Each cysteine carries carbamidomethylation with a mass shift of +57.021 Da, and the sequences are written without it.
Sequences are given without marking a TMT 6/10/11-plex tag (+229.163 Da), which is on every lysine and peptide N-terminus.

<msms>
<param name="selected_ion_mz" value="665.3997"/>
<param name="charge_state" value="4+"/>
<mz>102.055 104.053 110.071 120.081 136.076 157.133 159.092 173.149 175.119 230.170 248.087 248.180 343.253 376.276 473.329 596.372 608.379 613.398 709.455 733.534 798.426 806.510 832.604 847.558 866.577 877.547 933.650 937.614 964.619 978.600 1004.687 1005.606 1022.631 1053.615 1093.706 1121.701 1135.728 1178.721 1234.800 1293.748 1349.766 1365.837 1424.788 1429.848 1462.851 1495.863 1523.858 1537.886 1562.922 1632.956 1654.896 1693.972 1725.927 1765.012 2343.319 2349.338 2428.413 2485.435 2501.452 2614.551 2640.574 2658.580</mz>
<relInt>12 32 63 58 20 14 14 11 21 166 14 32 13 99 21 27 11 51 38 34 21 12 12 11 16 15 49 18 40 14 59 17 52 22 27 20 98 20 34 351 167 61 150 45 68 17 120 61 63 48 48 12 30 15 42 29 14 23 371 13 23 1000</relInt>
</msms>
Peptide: LNRLPAAGVGDMVMATVKK
Confidence in the match: 0.99
Formula: C109[13C]12H211N28[15N]3O30S2 | Calculated monoisotopic mass: 2657.5693 Da | Cleavages seen: 15 of 18 | Protein match: Large ribosomal subunit protein uL14 (RPL23, P62829) | Protein positions: 49-67 | Neutral mass: 2657.570 Da
Explained peaks: y1 (376.28); y2 (733.53); y3 (832.60); y4 (933.65); y5 (1004.69); y6 (1135.73); y7 (1234.80); y8 (1365.84); y10 (1537.89); y12 (1693.97); y13 (1765.01); b1 (343.25); b3 (613.40); b8 (1022.63); b9 (1121.70); b10 (1178.72); b11 (1293.75); b12 (1424.79); b13 (1523.86); b14 (1654.90); b15 (1725.93); y9-18 (1462.85); b3-17 (596.37); b4-17 (709.46); b5-17 (806.51); b6-17 (877.55); b8-17 (1005.61); a9 (1093.71); a13 (1495.86); parent (2658.58); immonium M (104.05); whole tag (230.17)

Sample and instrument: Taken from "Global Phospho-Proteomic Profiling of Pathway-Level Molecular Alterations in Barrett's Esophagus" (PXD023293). The biological material was derived from Homo sapiens. Sample details: material: esophageal biopsy; multiplexed: Barrett's esophagus, paired adjacent normal and non-Barrett's control biopsies. Digestion: trypsin. The measurements were made on Q Exactive HF-X. The peak lists were processed by MaxQuant, which moves fragments of known charge to their 1+ m/z.